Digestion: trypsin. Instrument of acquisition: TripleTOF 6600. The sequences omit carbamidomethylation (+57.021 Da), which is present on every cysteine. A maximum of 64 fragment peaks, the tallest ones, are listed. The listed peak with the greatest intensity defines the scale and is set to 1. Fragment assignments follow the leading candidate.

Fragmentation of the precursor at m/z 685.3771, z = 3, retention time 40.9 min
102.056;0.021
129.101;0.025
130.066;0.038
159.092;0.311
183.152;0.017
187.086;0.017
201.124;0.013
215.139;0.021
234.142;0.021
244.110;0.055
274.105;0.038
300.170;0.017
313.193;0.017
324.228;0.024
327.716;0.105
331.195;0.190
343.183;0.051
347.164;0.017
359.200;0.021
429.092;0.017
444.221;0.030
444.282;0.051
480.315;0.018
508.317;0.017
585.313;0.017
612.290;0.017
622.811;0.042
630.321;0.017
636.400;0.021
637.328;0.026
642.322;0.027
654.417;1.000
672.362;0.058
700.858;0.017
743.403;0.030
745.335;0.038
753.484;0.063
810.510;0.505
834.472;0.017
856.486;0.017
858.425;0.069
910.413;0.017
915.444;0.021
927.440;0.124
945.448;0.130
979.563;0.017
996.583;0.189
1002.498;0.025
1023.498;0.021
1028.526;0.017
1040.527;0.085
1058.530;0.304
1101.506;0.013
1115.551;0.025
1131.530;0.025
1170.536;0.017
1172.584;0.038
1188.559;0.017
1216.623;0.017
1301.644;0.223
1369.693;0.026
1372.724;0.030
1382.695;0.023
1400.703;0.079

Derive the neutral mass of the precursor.
Neutral mass = 3 × (m/z − 1.00728) = 2053.109 Da.

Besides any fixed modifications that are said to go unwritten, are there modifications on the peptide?
No, none.

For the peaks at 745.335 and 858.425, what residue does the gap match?
The match is leucine or isoleucine (L/I): gap 113.090, residue mass 113.084.

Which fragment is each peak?
234.14 (y2), 331.20 (y3), 444.28 (y4), 654.42 (y6), 327.72 (y6(2+)), 753.48 (y7), 810.51 (y8), 996.58 (y9), 834.47 (y15(2+)), 274.11 (b3), 630.32 (b6), 745.34 (b7), 858.43 (b8), 945.45 (b9), 1058.53 (b10), 622.81 (b11(2+)), 1301.64 (b12), 1400.70 (b13), 700.86 (b13(2+)), 129.10 (y1-H2O), 313.19 (y3-H2O), 636.40 (y6-H2O), 979.56 (y9-NH3), 612.29 (b6-H2O), 927.44 (b9-H2O), 1040.53 (b10-H2O), 642.32 (b12-H2O(2+)), 1382.70 (b13-H2O), 201.12 (int(IS)), 300.17 (int(LW)), 324.23 (int(PLL)), 444.22 (int(SLWG)), 102.06 (immonium E), 159.09 (immonium W)

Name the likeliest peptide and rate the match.
SGEIDKDISLWGVPLLPSK [almost certain, 99%]